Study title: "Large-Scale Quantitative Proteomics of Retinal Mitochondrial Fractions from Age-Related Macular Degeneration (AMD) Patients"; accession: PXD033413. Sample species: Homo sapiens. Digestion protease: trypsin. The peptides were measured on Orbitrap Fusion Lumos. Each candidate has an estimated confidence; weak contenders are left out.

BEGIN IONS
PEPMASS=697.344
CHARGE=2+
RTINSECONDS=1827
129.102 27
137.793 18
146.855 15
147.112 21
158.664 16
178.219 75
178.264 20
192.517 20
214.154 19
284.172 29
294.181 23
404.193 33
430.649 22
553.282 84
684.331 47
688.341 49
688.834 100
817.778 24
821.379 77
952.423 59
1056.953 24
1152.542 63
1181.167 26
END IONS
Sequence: QLTVMHMPGHSR
P(correct): 90%
Modifications: none | Chemical formula: C58H96N20O16S2 | Monoisotopic mass: 1392.6755 Da | Share of listed intensity explained: 56% | Bond coverage: 5 of 11 | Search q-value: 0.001
Explained peaks: 214.154 is a2 | 553.282 is y5 | 684.331 is y6 | 688.341 is prec-H2O++ | 688.834 is prec-NH3++ | 821.379 is y7 | 952.423 is y8 | 1152.542 is y10